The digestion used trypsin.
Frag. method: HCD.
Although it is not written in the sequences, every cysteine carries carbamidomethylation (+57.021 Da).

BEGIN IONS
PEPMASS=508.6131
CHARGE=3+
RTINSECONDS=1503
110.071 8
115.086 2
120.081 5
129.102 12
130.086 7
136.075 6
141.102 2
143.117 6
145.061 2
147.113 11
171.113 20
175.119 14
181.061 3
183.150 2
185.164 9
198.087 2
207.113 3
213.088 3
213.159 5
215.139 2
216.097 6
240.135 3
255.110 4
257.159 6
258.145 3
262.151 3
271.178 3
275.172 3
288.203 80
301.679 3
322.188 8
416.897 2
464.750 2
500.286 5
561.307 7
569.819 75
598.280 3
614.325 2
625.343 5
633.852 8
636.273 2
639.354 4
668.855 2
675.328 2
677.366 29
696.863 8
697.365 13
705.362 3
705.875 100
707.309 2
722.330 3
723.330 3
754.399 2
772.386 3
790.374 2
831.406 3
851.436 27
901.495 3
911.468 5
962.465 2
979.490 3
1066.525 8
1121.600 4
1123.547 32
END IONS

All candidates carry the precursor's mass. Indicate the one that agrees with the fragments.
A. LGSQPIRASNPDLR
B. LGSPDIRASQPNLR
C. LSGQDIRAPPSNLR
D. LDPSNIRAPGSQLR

LGSQPIRASNPDLR, labeled A. b and y ions matched to peaks: 14 for A, 7 for B, 7 for C and 3 for D.

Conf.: almost certain
Assigned peaks: 175.119 y(1), 288.203 y(2), 500.286 y(4), 614.325 y(5), 772.386 y(7), 464.750 y(8)^2, 569.819 y(10)^2, 633.852 y(11)^2, 677.366 y(12)^2, 705.875 y(13)^2, 171.113 b(2), 258.145 b(3), 1121.600 b(11), 561.307 b(11)^2, 271.178 y(2)-NH3, 911.468 y(8)-NH3, 668.855 y(12)-NH3^2, 696.863 y(13)-H2O^2, 697.365 y(13)-NH3^2, 240.135 b(3)-H2O, 143.117 a(2), 145.061 internal GS, 198.087 internal SQ-H2O, 213.088 internal PD, 216.097 internal SQ, 639.354 internal PIRASN